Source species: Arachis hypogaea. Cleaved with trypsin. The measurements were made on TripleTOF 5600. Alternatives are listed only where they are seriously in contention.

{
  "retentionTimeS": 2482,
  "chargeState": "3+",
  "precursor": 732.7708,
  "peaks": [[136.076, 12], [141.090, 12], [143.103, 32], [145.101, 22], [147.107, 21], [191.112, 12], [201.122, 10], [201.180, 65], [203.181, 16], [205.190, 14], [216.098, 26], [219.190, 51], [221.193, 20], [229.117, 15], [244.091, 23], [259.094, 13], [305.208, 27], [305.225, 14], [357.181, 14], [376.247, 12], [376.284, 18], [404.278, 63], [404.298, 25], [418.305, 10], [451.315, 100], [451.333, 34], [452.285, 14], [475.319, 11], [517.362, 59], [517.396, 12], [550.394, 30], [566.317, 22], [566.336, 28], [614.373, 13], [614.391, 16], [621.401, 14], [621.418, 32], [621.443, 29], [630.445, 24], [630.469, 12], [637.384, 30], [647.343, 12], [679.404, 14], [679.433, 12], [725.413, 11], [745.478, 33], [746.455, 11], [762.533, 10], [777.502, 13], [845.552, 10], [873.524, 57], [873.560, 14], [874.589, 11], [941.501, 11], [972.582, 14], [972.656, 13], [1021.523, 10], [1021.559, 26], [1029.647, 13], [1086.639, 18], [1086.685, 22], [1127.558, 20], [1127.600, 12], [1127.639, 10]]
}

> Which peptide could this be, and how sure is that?
(itraq8)-VILDQVGGFADGVAVK(itraq8)
Probability correct: 99%

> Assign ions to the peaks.
451.315 -> y(1) +K(itraq8), 621.418 -> y(3) +AV, 777.502 -> y(5) +GV, 404.278 -> b(1) +(itraq8)-V, 517.362 -> b(2) +I, 630.445 -> b(3) +L, 745.478 -> b(4) +D, 873.524 -> b(5) +Q, 1086.639 -> b(8) +VGG, 376.284 -> a(1), 244.091 -> internal-ADG, 305.208 -> intact tag

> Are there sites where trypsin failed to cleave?
No, none.

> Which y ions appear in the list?
y1, y3 and y5.